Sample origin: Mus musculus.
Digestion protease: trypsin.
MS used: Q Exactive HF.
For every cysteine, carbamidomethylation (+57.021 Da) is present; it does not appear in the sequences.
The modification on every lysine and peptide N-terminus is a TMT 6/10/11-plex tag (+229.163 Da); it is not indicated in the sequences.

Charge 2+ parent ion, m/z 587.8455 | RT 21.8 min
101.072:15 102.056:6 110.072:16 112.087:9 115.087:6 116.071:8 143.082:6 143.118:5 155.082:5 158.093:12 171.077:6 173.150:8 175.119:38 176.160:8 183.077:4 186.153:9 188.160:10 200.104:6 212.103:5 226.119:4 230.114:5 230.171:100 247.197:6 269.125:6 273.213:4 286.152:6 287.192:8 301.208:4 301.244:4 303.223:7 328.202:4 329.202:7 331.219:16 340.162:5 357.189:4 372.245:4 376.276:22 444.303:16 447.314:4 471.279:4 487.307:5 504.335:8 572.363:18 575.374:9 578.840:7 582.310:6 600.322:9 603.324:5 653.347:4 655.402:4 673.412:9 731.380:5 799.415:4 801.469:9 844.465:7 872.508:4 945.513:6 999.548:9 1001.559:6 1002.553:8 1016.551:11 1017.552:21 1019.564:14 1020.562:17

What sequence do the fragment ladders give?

Neutral precursor mass: 1173.676 Da, from m/z 587.8455 at charge 2+.

Beginning at water plus a proton (19.018), read the y ions from the C-terminus:
y1 175.119: +156.101 = R
y? 603.324: +428.205 = a gap, left open
y? 731.380: +128.056 = Q
y? 844.465: +113.085 = L/I
Difference between MH+ and the last y ion: 330.22 = T with the terminal +229.16

b ions, from the N-terminus, starting at a proton (1.007):
b1 331.219: +330.212 = T with the terminal +229.16
b2 444.303: +113.084 = L/I
b3 572.363: +128.060 = Q
b4 673.412: +101.049 = T
b5 801.469: +128.057 = Q
b6 872.508: +71.039 = A
From: last b ion; to: whole peptide (MH+ - H2O); difference: 284.17 = perhaps Q + R (order unknown)

Between the cleavages of b 872.508 and y 175.119, by the precursor mass: 128.06 = Q

Peptide: TIQTQAQR | calculated mass: 1173.667 Da. Telling L from I takes more than these masses.

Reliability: 99%
Matched peaks:
101.072: Imm-Q
112.087: Imm-R-NH3
158.093: y1-NH3+
175.119: y1+
230.171: whole tag
286.152: y2-NH3+
303.223: a1+
331.219: b1+
357.189: y3-NH3+
444.303: b2+
572.363: b3+
578.840: parent-H2O++
603.324: y5+
655.402: b4-H2O+
673.412: b4+
731.380: y6+
801.469: b5+
844.465: y7+
872.508: b6+